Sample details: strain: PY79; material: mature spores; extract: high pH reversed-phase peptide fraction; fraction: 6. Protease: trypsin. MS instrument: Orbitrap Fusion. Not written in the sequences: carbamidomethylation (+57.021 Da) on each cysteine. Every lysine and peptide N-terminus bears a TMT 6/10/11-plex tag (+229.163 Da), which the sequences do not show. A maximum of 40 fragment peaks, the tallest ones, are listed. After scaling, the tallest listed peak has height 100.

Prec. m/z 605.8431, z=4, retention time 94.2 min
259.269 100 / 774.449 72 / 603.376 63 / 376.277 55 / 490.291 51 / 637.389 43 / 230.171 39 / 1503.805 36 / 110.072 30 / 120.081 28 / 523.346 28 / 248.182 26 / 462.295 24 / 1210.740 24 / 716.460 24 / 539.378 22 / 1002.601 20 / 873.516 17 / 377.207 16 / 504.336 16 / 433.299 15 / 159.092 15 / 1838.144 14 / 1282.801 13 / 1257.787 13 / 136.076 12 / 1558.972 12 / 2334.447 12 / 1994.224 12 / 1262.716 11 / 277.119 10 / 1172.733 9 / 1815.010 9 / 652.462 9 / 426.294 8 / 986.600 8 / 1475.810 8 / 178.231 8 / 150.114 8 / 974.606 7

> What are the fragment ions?
110.072: imm H, 120.081: imm F, 230.171: whole tag, 277.119: int EF, 376.277: y1, 377.207: b1, 426.294: b2-CH4SO, 462.295: a2, 490.291: b2, 523.346: y2, 539.378: b3-CH4SO, 603.376: b3, 637.389: y3, 652.462: b4-CH4SO, 716.460: b4, 774.449: y4, 873.516: y5, 986.600: y6, 1262.716: y8

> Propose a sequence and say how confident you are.
M(ox)ILIQNAEFELVHNFK 99%

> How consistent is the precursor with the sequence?
The calculated m/z equals 605.8408; accordingly, the error equals +3.9 ppm.

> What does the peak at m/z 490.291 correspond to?
m/z: 490.291 | Ion: b2 | Description: the first 2 residues (MI), charge 1+

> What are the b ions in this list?
b1, b2, b3 and b4.

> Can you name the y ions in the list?
y1, y2, y3, y4, y5, y6 and y8.